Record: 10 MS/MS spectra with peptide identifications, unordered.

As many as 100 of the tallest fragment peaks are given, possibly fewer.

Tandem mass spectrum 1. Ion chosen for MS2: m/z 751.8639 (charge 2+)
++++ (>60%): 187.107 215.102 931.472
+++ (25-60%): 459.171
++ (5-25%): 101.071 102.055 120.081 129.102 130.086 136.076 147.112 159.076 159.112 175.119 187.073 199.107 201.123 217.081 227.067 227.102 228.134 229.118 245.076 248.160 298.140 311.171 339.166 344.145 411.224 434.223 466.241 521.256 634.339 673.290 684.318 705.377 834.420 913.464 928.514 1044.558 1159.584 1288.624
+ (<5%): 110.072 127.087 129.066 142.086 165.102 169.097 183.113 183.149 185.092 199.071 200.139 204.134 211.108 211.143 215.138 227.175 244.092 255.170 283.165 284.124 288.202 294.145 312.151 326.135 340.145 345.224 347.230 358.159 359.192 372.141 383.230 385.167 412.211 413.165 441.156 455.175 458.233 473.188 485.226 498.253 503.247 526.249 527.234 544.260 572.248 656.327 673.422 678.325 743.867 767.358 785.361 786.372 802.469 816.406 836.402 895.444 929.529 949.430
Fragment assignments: 147.112 [y1 +K]; 248.160 [y2 +T]; 434.223 [y4 +GE]; 521.256 [y5 +S]; 634.339 [y6 +L]; 705.377 [y7 +A]; 834.420 [y8 +E]; 931.472 [y9 +P]; 466.241 [y9^2]; 1044.558 [y10 +L]; 1159.584 [y11 +D]; 1288.624 [y12 +E]; 215.102 [b2 +DV]; 344.145 [b3 +E]; 459.171 [b4 +D]; 129.102 [y1-H2O]; 130.086 [y1-NH3]; 359.192 [y3-H2O]; 503.247 [y5-H2O]; 816.406 [y8-H2O]; 913.464 [y9-H2O]; 326.135 [b3-H2O]; 441.156 [b4-H2O]; 187.107 [a2]; 159.076 [internal GE-CO]; 183.113 [internal LS-H2O]; 183.149 [internal LP-CO]; 187.073 [internal GE]; 199.107 [internal PE-CO]; 201.123 [internal LS]; 211.108 [internal VE-H2O]; 211.143 [internal LP]; 217.081 [internal ED-CO]; 227.067 [internal ED-H2O]; 227.102 [internal PE]; 229.118 [internal VE]; 245.076 [internal ED]; 298.140 [internal PEA]; 358.159 [internal EDL]; 411.224 [internal LPEA]; 498.253 [internal PEALS]; 102.055 [E immonium]
Assignment: DVEDLPEALSGETK (99%)

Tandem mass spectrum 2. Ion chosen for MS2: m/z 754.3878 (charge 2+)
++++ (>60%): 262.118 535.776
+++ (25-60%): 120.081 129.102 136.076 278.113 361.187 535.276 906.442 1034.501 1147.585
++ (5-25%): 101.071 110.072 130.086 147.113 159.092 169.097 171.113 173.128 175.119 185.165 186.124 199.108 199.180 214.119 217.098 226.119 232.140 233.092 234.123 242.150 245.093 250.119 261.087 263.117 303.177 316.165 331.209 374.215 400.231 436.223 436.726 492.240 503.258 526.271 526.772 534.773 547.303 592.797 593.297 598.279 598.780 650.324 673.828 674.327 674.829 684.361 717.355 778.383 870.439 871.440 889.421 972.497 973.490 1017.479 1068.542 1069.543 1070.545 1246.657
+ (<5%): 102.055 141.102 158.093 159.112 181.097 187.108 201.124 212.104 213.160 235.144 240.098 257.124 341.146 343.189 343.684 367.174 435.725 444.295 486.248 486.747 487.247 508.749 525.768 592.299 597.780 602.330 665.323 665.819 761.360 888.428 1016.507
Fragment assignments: 175.119 [y1 +R]; 303.177 [y2 +Q]; 374.215 [y3 +A]; 503.258 [y4 +E]; 650.324 [y5 +F]; 778.383 [y6 +Q]; 906.442 [y7 +Q]; 1034.501 [y8 +Q]; 1147.585 [y9 +L]; 1246.657 [y10 +V]; 262.118 [b2 +FN]; 361.187 [b3 +V]; 602.330 [b5 +LQ]; 158.093 [y1-NH3]; 761.360 [y6-NH3]; 888.428 [y7-H2O]; 889.421 [y7-NH3]; 1017.479 [y8-NH3]; 508.749 [y8-H2O^2]; 245.093 [b2-NH3]; 234.123 [a2]; 101.071 [Q immonium]; 102.055 [E immonium]; 120.081 [F immonium]
Assignment: FNVLQQQFEAQR (99%)

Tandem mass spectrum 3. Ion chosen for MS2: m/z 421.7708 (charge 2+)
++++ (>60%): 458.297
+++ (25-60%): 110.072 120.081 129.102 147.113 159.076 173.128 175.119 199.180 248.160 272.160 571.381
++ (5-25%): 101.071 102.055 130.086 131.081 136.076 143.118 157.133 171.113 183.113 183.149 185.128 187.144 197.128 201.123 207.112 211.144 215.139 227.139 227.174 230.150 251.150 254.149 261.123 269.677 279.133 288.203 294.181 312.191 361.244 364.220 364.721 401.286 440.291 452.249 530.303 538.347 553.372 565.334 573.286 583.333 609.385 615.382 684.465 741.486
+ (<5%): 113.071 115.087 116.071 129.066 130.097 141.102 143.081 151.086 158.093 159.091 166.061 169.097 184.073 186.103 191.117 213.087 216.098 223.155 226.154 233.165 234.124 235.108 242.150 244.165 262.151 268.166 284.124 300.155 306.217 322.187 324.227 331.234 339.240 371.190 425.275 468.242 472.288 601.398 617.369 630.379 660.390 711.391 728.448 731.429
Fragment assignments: 147.113 [y1 +K]; 248.160 [y2 +T]; 361.244 [y3 +L]; 458.297 [y4 +P]; 571.381 [y5 +L]; 684.465 [y6 +L]; 741.486 [y7 +G]; 159.076 [b2 +TG]; 272.160 [b3 +L]; 129.102 [y1-H2O]; 130.086 [y1-NH3]; 230.150 [y2-H2O]; 440.291 [y4-H2O]; 553.372 [y5-H2O]; 254.149 [b3-H2O]; 131.081 [a2]; 244.165 [a3]; 294.181 [internal PLT-H2O]; 312.191 [internal PLT]; 324.227 [internal LLP]; 425.275 [internal LPLT]
Assignment: TGLLPLTK (99%)

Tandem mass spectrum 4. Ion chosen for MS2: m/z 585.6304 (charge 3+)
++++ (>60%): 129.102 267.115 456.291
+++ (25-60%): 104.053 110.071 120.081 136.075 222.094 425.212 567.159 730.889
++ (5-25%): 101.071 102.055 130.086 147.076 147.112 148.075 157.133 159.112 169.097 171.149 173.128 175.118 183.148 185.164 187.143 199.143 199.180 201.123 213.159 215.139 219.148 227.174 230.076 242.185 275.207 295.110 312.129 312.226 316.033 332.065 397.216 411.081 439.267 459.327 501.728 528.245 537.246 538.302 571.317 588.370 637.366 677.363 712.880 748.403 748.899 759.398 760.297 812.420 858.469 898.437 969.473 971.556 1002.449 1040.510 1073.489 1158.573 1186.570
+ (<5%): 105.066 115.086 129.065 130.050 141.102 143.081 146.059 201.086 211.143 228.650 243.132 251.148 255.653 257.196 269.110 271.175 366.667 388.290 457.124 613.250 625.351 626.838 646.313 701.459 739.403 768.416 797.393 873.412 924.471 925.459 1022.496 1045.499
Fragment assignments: 147.112 [y1 +K]; 275.207 [y2 +K]; 388.290 [y3 +L]; 459.327 [y4 +A]; 588.370 [y5 +E]; 701.459 [y6 +L]; 730.889 [y12^2]; 812.420 [y13^2 +Y]; 295.110 [b2 +MY]; 129.102 [y1-H2O]; 130.086 [y1-NH3]; 257.196 [y2-H2O]; 267.115 [a2]; 102.055 [E immonium]; 104.053 [M immonium]; 120.081 [F immonium]; 136.075 [Y immonium]
Assignment: MYPDRDEFLEALKK (99%)

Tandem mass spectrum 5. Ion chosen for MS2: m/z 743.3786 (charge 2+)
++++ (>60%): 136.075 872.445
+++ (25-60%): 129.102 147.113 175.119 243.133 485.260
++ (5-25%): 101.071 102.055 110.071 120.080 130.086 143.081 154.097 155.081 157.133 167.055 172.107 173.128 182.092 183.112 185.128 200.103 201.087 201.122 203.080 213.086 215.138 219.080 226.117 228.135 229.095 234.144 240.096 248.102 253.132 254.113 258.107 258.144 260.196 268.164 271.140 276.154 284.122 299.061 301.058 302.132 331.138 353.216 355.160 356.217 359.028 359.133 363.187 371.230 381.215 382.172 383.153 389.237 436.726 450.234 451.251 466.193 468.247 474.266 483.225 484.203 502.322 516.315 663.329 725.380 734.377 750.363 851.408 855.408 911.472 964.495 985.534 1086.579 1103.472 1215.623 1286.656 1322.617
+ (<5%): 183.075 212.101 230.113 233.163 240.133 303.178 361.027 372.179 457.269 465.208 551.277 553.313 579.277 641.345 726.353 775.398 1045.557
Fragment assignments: 175.119 [y1 +R]; 474.266 [y4 +AVE]; 775.398 [y7 +TAE]; 872.445 [y8 +P]; 436.726 [y8^2]; 985.534 [y9 +L]; 1086.579 [y10 +T]; 1215.623 [y11 +E]; 1286.656 [y12 +A]; 200.103 [b2 +QA]; 271.140 [b3 +A]; 182.092 [b2-H2O]; 183.075 [b2-NH3]; 253.132 [b3-H2O]; 254.113 [b3-NH3]; 382.172 [b4-H2O]; 383.153 [b4-NH3]; 484.203 [b5-NH3]; 101.071 [a1]; 172.107 [a2]; 734.377 [precursor-H2O^2]; 284.122 [internal AET-H2O]; 302.132 [internal AET]; 102.055 [E immonium]
Assignment: QAAETLPTAEAVER (99%)

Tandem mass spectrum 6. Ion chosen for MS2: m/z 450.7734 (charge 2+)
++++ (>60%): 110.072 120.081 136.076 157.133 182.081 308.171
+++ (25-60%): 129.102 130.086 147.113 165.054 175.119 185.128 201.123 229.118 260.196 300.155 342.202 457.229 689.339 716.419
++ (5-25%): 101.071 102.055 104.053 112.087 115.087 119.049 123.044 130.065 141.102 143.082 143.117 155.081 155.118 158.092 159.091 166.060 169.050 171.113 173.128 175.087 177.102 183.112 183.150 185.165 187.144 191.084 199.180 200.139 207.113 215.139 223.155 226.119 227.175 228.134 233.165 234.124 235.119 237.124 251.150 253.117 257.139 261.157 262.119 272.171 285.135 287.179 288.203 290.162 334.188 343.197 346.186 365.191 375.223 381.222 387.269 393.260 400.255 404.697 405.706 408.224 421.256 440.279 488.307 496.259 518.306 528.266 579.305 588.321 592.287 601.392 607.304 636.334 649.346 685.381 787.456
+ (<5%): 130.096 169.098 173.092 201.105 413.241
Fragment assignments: 147.113 [y1 +K]; 260.196 [y2 +I]; 375.223 [y3 +D]; 488.307 [y4 +L]; 601.392 [y5 +L]; 716.419 [y6 +D]; 787.456 [y7 +A]; 185.128 [b2 +LA]; 300.155 [b3 +D]; 413.241 [b4 +L]; 129.102 [y1-H2O]; 130.086 [y1-NH3]; 157.133 [a2]; 342.202 [internal DLL]; 457.229 [internal DLLD]
Assignment: LADLLDIK (99%)

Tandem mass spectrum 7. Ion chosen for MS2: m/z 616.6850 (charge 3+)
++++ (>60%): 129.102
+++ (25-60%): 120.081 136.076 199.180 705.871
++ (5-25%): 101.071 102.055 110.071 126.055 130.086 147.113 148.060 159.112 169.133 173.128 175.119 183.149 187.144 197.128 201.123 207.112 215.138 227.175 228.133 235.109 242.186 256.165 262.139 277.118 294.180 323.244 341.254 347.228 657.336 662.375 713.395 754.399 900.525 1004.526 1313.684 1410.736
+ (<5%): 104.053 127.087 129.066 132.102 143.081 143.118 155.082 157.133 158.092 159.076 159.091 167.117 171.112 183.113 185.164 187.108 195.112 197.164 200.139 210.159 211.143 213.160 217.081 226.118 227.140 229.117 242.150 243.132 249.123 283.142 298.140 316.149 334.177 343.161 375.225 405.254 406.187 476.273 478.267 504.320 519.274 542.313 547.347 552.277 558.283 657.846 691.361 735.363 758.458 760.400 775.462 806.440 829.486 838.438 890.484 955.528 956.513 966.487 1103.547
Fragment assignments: 147.113 [y1 +K]; 262.139 [y2 +D]; 375.225 [y3 +L]; 476.273 [y4 +T]; 691.361 [y6 +SQ]; 966.487 [y8 +QF]; 1103.547 [y9 +H]; 552.277 [y9^2]; 1313.684 [y11 +PI]; 1410.736 [y12 +P]; 705.871 [y12^2]; 754.399 [y13^2 +P]; 242.186 [b2 +LK]; 341.254 [b3 +V]; 129.102 [y1-H2O]; 130.086 [y1-NH3]; 323.244 [b3-H2O]; 211.143 [b4-NH3^2]; 294.180 [internal VPP]; 101.071 [Q immonium]; 110.071 [H immonium]; 120.081 [F immonium]
Assignment: LKVPPPIHQFSQTLDK (99%)

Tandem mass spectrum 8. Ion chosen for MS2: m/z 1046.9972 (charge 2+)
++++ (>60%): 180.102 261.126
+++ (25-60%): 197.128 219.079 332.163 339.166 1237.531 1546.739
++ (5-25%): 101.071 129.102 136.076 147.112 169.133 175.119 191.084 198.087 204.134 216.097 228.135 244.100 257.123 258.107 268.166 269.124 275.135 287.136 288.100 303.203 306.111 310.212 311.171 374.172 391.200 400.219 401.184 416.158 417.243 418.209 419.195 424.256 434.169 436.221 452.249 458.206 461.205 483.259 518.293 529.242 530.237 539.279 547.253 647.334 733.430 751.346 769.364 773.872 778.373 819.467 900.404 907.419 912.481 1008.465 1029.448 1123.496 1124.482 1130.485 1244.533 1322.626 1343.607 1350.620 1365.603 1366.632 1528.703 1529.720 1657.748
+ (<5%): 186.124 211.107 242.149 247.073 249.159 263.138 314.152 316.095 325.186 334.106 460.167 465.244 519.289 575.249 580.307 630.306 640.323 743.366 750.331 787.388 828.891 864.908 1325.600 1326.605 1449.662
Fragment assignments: 147.112 [y1 +K]; 204.134 [y2 +G]; 303.203 [y3 +V]; 417.243 [y4 +N]; 518.293 [y5 +T]; 647.334 [y6 +E]; 778.373 [y7 +M]; 907.419 [y8 +E]; 1008.465 [y9 +T]; 1123.496 [y10 +D]; 1237.531 [y11 +N]; 1350.620 [y12 +I]; 1546.739 [y14 +PV]; 773.872 [y14^2]; 261.126 [b2 +IM[Oxidation]]; 332.163 [b3 +A]; 419.195 [b4 +S]; 547.253 [b5 +Q]; 743.366 [b7 +PV]; 129.102 [y1-H2O]; 186.124 [y2-H2O]; 400.219 [y4-NH3]; 630.306 [y6-NH3]; 1529.720 [y14-NH3]; 828.891 [y15-H2O^2]; 197.128 [b2-CH4SO]; 268.166 [b3-CH4SO]; 314.152 [b3-H2O]; 401.184 [b4-H2O]; 529.242 [b5-H2O]; 580.307 [b6-CH4SO]; 391.200 [a4]; 191.084 [internal M[Oxidation]A-CO]; 198.087 [internal SQ-H2O]; 216.097 [internal SQ]; 219.079 [internal M[Oxidation]A]; 228.135 [internal IN]; 269.124 [internal ASQ-H2O]; 287.136 [internal ASQ]; 288.100 [internal M[Oxidation]AS-H2O]; 306.111 [internal M[Oxidation]AS]; 310.212 [internal PVI]; 325.186 [internal QPV]; 424.256 [internal PVIN]; 434.169 [internal M[Oxidation]ASQ]; 460.167 [internal NDTE]; 539.279 [internal PVIND]; 101.071 [Q immonium]
Assignment: IM[Oxidation]ASQPVINDTEMETNVGK (99%)

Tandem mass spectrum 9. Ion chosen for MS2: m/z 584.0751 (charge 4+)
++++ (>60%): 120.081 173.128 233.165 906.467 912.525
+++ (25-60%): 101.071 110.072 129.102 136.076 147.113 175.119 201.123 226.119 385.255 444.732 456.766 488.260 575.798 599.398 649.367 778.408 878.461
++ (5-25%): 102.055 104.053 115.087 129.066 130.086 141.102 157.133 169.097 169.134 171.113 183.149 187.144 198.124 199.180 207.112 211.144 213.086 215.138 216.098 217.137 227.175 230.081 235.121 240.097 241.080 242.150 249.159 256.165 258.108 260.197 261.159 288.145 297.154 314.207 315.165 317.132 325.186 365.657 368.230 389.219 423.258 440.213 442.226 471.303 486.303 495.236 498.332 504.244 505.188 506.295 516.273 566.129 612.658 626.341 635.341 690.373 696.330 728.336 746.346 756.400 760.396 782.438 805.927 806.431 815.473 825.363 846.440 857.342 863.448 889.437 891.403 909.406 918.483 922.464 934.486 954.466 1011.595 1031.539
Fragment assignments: 175.119 [y1 +R]; 471.303 [y4 +PAK]; 599.398 [y5 +K]; 815.473 [y7 +TD]; 912.525 [y8 +P]; 456.766 [y8^2]; 1011.595 [y9 +V]; 506.295 [y9^2]; 756.400 [y13^2]; 805.927 [y14^2 +V]; 918.483 [y16^2 +PQ]; 612.658 [y16^3]; 201.123 [b2 +SL]; 314.207 [b3 +I]; 498.332 [b5 +LA]; 626.341 [y11-NH3^2]; 690.373 [y12-NH3^2]; 173.128 [a2]; 297.154 [internal APQ]; 325.186 [internal PQV]; 440.213 [internal PQVD]; 442.226 [internal PTDK]; 696.330 [internal PQVDQQ]; 101.071 [Q immonium]; 102.055 [E immonium]; 806.431 [y14^2 isotope]
Assignment: SLILAPQVDQQEVPTDKPAKR (99%)

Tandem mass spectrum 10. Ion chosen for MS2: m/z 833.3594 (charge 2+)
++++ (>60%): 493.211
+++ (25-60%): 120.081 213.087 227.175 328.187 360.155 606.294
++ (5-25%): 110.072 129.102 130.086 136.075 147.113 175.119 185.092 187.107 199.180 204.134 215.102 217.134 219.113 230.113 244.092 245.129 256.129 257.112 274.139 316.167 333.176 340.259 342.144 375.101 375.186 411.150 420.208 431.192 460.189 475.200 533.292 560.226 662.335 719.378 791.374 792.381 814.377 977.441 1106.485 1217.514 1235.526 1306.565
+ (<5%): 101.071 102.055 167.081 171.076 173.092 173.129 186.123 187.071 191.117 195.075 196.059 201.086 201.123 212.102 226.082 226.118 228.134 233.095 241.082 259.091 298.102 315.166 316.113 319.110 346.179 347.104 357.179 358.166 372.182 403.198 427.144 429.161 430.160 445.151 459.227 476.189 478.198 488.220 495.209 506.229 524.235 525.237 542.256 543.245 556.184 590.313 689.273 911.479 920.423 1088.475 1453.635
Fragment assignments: 147.113 [y1 +K]; 204.134 [y2 +G]; 333.176 [y3 +E]; 420.208 [y4 +S]; 533.292 [y5 +L]; 662.335 [y6 +E]; 791.374 [y7 +E]; 920.423 [y8 +E]; 977.441 [y9 +G]; 1106.485 [y10 +E]; 1235.526 [y11 +E]; 1306.565 [y12 +A]; 1453.635 [y13 +F]; 213.087 [b2 +DP]; 360.155 [b3 +F]; 431.192 [b4 +A]; 689.273 [b6 +EE]; 129.102 [y1-H2O]; 130.086 [y1-NH3]; 186.123 [y2-H2O]; 187.107 [y2-NH3]; 315.166 [y3-H2O]; 1088.475 [y10-H2O]; 1217.514 [y11-H2O]; 195.075 [b2-H2O]; 342.144 [b3-H2O]; 185.092 [a2]; 403.198 [a4]; 298.102 [internal EEG-H2O]; 316.113 [internal EEG]; 316.167 [internal PFA]; 102.055 [E immonium]; 120.081 [F immonium]
Assignment: DPFAEEGEEELSEGK (99%)

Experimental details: Source species: Drosophila melanogaster. Protease for the digest: trypsin. Recorded with HCD fragmentation (instrument: Q Exactive).